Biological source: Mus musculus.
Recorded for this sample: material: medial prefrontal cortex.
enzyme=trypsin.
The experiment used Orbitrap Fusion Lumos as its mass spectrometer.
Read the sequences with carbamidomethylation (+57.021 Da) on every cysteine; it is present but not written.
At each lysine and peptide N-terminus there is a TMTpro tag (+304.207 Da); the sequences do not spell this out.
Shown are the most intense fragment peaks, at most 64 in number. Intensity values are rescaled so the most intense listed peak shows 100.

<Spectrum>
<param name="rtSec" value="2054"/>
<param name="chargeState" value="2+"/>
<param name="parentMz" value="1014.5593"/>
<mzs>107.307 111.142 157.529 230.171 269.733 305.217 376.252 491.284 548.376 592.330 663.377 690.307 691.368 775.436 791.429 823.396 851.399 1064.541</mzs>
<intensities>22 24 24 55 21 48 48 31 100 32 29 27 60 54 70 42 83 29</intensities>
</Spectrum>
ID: ATDAQLCLESSPK - 90%
Chemical formula: C74[13C]14H148N18[15N]4O29S; Share of listed intensity explained: 41%; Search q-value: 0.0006; Order not shown by the fragments: T2-D3, A4-Q5, L6-C7, L8-S11, P12-K13
Ion assignments:
y2 548.376
b5 791.429
b1 376.252
whole tag 305.217
b3 592.330
b7 1064.541